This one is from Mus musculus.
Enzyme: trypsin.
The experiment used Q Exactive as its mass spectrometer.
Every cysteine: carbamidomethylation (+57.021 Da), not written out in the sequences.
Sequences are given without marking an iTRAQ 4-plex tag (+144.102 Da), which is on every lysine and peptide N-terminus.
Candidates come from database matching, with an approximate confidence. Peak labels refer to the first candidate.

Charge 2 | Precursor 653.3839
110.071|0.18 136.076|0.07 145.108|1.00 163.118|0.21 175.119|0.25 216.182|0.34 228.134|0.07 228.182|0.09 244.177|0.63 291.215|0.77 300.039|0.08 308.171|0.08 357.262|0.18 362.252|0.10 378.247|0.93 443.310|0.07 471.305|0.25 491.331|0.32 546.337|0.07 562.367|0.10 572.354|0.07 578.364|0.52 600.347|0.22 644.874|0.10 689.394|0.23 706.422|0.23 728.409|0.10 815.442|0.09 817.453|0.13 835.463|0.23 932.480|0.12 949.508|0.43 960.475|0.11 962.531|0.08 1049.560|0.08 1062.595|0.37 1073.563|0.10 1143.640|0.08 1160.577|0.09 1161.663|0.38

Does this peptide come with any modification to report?
None.

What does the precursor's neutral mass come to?
Neutral mass = 2 × (m/z − 1.00728) = 1304.753 Da.

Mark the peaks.
y1 291.215, y2 378.247, y3 491.331, y4 578.364, y5 706.422, y6 835.463, y7 949.508, y8 1062.595, b1 244.177, b2 357.262, b3 471.305, b4 600.347, b5 728.409, b6 815.442, y5-NH3 689.394, y6-H2O 817.453, y7-NH3 932.480, a1 216.182, a3 443.310, a4 572.354, precursor-NH3++ 644.874, internal IN 228.134, tag ion 145.108

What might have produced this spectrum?
VINEQSLSK (confidence 0.99)

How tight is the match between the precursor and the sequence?
The calculated value is m/z 653.3845, and the resulting error is -0.8 ppm.